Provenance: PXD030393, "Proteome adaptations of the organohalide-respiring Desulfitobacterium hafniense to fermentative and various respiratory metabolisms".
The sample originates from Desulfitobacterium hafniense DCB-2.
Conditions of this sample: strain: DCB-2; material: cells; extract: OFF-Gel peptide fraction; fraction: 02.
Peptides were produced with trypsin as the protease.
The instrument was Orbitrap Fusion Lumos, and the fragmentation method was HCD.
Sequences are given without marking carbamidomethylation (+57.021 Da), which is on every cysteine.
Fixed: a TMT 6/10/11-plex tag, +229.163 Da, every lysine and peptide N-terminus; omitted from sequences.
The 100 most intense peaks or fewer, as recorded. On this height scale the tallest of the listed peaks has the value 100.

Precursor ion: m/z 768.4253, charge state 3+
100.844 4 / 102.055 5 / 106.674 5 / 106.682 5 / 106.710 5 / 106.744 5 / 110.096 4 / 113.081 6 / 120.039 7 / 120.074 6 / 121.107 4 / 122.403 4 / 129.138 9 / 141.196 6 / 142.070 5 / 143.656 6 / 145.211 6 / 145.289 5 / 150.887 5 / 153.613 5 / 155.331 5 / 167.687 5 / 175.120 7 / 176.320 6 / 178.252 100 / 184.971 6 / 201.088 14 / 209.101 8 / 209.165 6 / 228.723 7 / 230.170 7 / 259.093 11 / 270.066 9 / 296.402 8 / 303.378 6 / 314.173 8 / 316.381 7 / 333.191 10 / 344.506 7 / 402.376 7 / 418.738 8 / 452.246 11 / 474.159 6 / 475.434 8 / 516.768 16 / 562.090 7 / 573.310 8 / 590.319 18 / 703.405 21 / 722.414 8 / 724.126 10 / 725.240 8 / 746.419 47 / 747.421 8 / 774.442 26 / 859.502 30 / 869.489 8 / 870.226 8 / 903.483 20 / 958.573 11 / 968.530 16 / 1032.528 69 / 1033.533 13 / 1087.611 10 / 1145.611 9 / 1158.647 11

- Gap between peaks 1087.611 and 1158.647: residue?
  The spacing comes out at 71.036. That corresponds to alanine (A), residue mass 71.037.

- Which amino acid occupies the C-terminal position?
  Arginine, R.

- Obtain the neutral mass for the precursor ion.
  Applying (m/z − 1.00728) × 3 yields 2302.254 Da.

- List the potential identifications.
  #1 NM[Oxidation]VLAEELAEVLGATLAGTR 99%

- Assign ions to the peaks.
  b7 at 1032.528, y8 at 746.419, y9 at 859.502, b5 at 774.442, b4 at 703.405, b6 at 903.483, b3 at 590.319, b7-CH4SO at 968.530, b7+i at 1033.533, y12 at 1158.647, y10 at 958.573, y11 at 1087.611, y3 at 333.191, b8 at 1145.611, reporter ion at 129.138, y8+i at 747.421, internal LAE at 314.173, y1 at 175.120, intact tag at 230.170, imm(E) at 102.055

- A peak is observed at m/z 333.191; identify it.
  For m/z 333.191, the assignment is y3: the last 3 residues (GTR), charge 1+.

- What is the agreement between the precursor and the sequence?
  Against the calculated m/z of 768.4208, the error is +5.9 ppm.

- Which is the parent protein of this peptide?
  Electron transfer flavoprotein alpha/beta-subunit (Dhaf_2775, B8FX80), residues 318 to 337.

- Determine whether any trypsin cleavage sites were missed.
  Zero missed sites.